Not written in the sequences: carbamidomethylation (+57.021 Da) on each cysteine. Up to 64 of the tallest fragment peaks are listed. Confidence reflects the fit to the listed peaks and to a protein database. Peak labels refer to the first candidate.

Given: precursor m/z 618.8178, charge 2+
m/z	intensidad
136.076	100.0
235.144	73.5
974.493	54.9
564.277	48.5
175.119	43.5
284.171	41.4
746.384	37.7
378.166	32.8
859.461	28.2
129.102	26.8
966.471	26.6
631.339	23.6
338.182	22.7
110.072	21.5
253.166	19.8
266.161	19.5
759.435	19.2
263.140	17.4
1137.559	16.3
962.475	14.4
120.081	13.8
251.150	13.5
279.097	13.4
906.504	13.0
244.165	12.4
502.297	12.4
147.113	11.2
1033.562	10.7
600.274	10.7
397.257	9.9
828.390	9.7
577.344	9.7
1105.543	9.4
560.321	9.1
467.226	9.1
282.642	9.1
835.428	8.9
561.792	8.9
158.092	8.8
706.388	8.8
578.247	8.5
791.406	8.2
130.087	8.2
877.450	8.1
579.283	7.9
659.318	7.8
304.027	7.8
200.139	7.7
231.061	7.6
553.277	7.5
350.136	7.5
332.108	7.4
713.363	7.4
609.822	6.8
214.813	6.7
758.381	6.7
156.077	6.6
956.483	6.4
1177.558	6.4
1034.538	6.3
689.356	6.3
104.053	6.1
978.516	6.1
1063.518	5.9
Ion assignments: 147.113 y(1) +K | 284.171 y(2) +H | 397.257 y(3) +L | 560.321 y(4) +Y | 689.356 y(5) +E | 746.384 y(6) +G | 859.461 y(7) +L | 974.493 y(8) +D | 1137.559 y(9) +Y | 263.140 b(2) +VY | 378.166 b(3) +D | 129.102 y(1)-H2O | 130.087 y(1)-NH3 | 266.161 y(2)-H2O | 956.483 y(8)-H2O | 235.144 a(2) | 251.150 int(LH) | 279.097 int(YD) | 350.136 int(GEY) | 110.072 Imm-H | 136.076 Imm-Y
Plausible peptides:
- VYDLGEYLHK | 0.99
Calculated mass: 1235.6186 Da | Error: +1.9 ppm | Bonds covered: 9 of 9 | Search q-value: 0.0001 | From protein: Cysteine-rich domain protein (HCBAA847_0306, A0AAI8QFF7) | Protein positions: 107-116 | Observed mass: 1235.621 Da | Stretches of unproven order: none
Likely also present: VDNIHINAADNLPEYR, 3+, precursor 618.64. Ions: 175.119 y(1) | 338.182 y(2) | 467.226 y(3) | 564.277 y(4) | 791.406 y(6) | 877.450 b(8) | 1063.518 b(10) | 1177.558 b(11)

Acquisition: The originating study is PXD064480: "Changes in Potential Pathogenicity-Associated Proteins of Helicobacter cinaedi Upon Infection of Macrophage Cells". The origin of the sample is Helicobacter cinaedi CCUG 18818 = ATCC BAA-847. The sample: strain: ATCC BAA-847. The sample was digested using trypsin. Instrument for these spectra: Q Exactive HF.